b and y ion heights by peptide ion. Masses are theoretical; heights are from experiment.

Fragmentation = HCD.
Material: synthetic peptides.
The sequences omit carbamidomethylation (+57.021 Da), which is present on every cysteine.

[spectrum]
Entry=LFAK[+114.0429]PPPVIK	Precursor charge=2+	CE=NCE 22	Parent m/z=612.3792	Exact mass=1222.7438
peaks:
(650.424, 1000) y6+
(574.335, 560) b4+
(482.303, 350) y8++
(446.784, 190) y7++
(963.599, 100) y8+
(261.160, 70) b2+
(555.837, 60) y9++
(147.113, 50) y1+
(332.197, 50) b3+
(892.561, 50) y7+
(964.561, 50) b8+
(260.197, 40) y2+
(553.371, 40) y5+
(1077.646, 40) b9+
(456.318, 20) y4+
(671.388, 20) b5+

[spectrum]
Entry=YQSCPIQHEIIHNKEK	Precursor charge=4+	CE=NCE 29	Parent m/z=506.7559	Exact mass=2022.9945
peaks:
(743.412, 1000) y12++
(578.298, 210) y14+++
(495.944, 180) y12+++
(292.129, 170) b2+
(574.315, 150) y9++
(638.344, 110) y10++
(549.287, 80) y13+++
(147.113, 70) y1+
(655.352, 70) y5+
(518.293, 60) y4+
(539.192, 40) b4+
(694.886, 40) y11++
(768.436, 40) y6+
(505.785, 30) y8++
(620.984, 30) y15+++
(881.520, 30) y7+
(276.155, 20) y2+
(328.180, 20) y5++
(404.250, 20) y3+
(823.428, 20) y13++
(866.944, 20) y14++
(1010.563, 20) y8+
(1147.622, 20) y9+
(379.161, 10) b3+
(384.722, 10) y6++
(441.264, 10) y7++
(685.332, 10) b11++

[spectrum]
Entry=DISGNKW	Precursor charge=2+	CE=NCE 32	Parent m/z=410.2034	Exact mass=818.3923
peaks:
(591.289, 1000) y5+
(333.192, 410) y2+
(229.118, 270) b2+
(504.257, 160) y4+
(205.097, 150) y1+
(447.235, 70) y3+

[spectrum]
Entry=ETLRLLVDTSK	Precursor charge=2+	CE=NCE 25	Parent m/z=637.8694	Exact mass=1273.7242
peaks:
(335.193, 1000) y3+
(940.546, 830) b8+
(234.145, 280) y2+
(147.113, 260) y1+
(573.348, 240) y10++
(450.219, 210) y4+
(825.519, 200) b7+
(1128.626, 200) b10+
(1041.594, 180) b9+
(549.288, 120) y5+
(726.451, 110) b6+
(662.372, 50) y6+
(775.456, 50) y7+
(500.283, 40) b4+
(521.301, 40) b9++
(613.367, 30) b5+
(231.098, 20) b2+
(522.824, 20) y9++

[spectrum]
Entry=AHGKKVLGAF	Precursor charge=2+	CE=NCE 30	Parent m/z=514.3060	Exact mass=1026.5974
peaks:
(431.767, 1000) b9++
(166.086, 780) y1+
(734.467, 260) b7+
(209.103, 210) b2+
(237.123, 190) y2+
(396.248, 190) b8++
(478.787, 140) y9++
(367.737, 110) b7++
(791.489, 110) b8+
(862.526, 110) b9+
(819.509, 100) y8+
(506.297, 80) y5+
(621.383, 80) b6+
(294.145, 70) y3+

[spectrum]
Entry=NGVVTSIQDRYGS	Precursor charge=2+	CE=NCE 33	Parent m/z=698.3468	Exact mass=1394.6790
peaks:
(271.140, 1000) b3+
(1125.553, 810) y10+
(1026.485, 800) y9+
(172.072, 520) b2+
(925.437, 350) y8+
(725.321, 210) y6+
(838.405, 170) y7+
(482.236, 140) y4+
(597.263, 100) y5+
(370.208, 70) b4+
(136.074, 30) imm Y
(1224.622, 30) y11+
(471.256, 20) b5+
(1070.559, 10) b10+

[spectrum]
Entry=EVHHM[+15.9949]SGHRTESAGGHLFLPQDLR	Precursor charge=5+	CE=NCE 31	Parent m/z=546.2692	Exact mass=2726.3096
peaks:
(628.341, 1000) y5+
(288.203, 600) y2+
(576.254, 430) b16+++
(314.674, 320) y5++
(547.618, 290) y15+++
(795.347, 290) b15++
(229.118, 190) b2+
(741.425, 190) y6+
(888.494, 160) y7+
(531.289, 140) y4+
(613.948, 140) b17+++
(403.230, 130) y3+
(501.293, 130) y8++
(863.877, 120) b16++
(175.119, 100) y1+
(1001.578, 70) y8+
(366.177, 50) b3+
(662.971, 50) b18+++
(626.844, 40) y11++
(820.923, 40) y15++
(503.236, 30) b4+
(530.567, 30) b15+++
(645.338, 30) y17+++
(662.362, 30) y12++
(702.807, 30) b12++
(371.216, 20) y6++
(492.553, 20) b13+++
(594.770, 20) b10++
(650.271, 20) b5+
(693.356, 20) y19+++
(700.666, 20) b19+++
(738.326, 20) b13++
(770.399, 20) y14++